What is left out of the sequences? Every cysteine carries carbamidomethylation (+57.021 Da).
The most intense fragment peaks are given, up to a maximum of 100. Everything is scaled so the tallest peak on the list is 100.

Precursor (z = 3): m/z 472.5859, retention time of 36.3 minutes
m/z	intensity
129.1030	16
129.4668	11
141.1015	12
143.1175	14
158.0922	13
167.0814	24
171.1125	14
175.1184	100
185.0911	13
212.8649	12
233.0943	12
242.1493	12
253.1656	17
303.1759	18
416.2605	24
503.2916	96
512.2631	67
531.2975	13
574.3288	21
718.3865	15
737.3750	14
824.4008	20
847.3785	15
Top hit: EMLRPAGSASLQR
How sure: very high, 99%
Monoisotopic mass: 1414.7351 Da
Share of listed intensity explained: 72%
Backbone bonds with an ion: 6 of 12
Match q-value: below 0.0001
Order taken from the database: E1-A6, G7-S8
Assigned peaks: y1-NH3 = 158.0922 | y1 = 175.1184 | a2 = 233.0943 | LQ internal = 242.1493 | y2 = 303.1759 | y3 = 416.2605 | y4 = 503.2916 | b4-H2O = 512.2631 | y5 = 574.3288 | y7 = 718.3865 | b7-H2O = 737.3750 | b8-H2O = 824.4008

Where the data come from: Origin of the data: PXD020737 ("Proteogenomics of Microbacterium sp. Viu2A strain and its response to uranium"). Taxonomy: Microbacterium sp. Recorded for this sample: strain: Viu2A. Digestion enzyme: trypsin. The mass spectrometer used for acquisition was Q Exactive HF.